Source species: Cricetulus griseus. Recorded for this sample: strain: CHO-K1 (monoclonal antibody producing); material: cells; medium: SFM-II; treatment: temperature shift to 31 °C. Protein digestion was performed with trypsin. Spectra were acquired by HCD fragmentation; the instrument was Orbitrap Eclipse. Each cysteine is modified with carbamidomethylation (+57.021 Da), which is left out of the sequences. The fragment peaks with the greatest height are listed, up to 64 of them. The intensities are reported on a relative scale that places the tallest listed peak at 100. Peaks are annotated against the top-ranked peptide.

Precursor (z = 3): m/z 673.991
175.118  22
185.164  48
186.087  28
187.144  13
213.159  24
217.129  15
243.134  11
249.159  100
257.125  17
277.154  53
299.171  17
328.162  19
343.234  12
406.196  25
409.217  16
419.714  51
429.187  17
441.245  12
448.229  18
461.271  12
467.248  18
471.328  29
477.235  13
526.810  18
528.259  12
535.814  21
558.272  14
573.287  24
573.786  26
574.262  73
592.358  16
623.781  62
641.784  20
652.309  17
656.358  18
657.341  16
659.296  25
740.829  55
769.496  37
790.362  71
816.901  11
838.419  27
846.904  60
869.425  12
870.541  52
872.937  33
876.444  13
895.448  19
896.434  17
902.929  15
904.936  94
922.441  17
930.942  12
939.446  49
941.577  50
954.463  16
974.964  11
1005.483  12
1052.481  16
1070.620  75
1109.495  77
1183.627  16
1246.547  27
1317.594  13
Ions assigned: 175.118 y1, 409.217 y3, 652.309 y5, 1052.481 y10, 1109.495 y11, 1246.547 y12, 623.781 y12++, 1317.594 y13, 659.296 y13++, 740.829 y14++, 790.362 y15++, 846.904 y16++, 939.446 y18++, 974.964 y19++, 328.162 b4, 441.245 b5, 930.942 y18-NH3++, 257.125 internal AGQ, 299.171 internal GQL, 429.187 internal YAHG
Suggested sequence: AAGQLVYAHGGGGTQQDSFR
Est. probability: 0.99
Calculated mass: 2018.9559 Da
Precursor neutral mass: 2018.951 Da
Cleavage: one end was not made by the enzyme
Order taken from the database: G3-Q4, G11-Q15, Q16-D17, S18-F19